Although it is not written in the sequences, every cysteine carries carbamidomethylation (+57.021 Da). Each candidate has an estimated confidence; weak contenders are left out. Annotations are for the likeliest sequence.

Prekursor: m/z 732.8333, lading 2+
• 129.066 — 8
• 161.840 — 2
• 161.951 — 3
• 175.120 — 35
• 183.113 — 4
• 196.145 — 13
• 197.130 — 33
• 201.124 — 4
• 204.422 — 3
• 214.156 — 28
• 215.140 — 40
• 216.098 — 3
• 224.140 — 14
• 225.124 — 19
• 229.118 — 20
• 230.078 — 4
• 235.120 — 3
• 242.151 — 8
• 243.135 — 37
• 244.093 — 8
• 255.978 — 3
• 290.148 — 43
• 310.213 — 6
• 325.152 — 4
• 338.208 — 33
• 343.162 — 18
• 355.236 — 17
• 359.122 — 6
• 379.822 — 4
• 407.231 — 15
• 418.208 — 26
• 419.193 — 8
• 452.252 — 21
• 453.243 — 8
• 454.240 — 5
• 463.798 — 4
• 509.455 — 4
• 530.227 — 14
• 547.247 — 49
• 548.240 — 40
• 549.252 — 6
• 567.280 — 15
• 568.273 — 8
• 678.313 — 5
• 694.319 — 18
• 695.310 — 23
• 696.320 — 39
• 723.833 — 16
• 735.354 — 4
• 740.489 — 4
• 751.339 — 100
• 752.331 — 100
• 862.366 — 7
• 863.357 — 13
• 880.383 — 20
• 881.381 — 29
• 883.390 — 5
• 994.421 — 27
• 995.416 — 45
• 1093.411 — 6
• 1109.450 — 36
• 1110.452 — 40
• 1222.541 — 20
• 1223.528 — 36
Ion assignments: 175.12 y1 +R; 290.15 y2 +D; 418.21 y3 +Q; 547.25 y4 +E; 694.32 y5 +F; 751.34 y6 +G; 880.38 y7 +E; 995.42 y8 +N[+0.9840]; 1110.45 y9 +D; 1223.53 y10 +L; 242.15 b2 +QL; 355.24 b3 +L; 530.23 y4-NH3; 862.37 y7-H2O; 863.36 y7-NH3; 1093.41 y9-NH3; 224.14 b2-H2O; 225.12 b2-NH3; 338.21 b3-NH3; 452.25 b4-H2O; 453.24 b4-NH3; 567.28 b5-H2O; 568.27 b5-NH3; 696.32 b6-H2O; 214.16 a2; 723.83 precursor-H2O²⁺; 201.12 int(LD-CO); 216.10 int(QD-CO); 229.12 int(LD); 244.09 int(QD)
First choice: QLLDN[+0.9840]EGFEQDR
Reliability: very strong, 98%
Modified residues: deamidation on N5 | Explained intensity: 58% | Bonds covered: 10 of 11 | Protein: TBC1 domain family member 9 (TBC1D9, Q6ZT07)

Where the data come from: Species sampled: Homo sapiens. The peptides result from digestion with trypsin. Spectra were acquired by HCD fragmentation.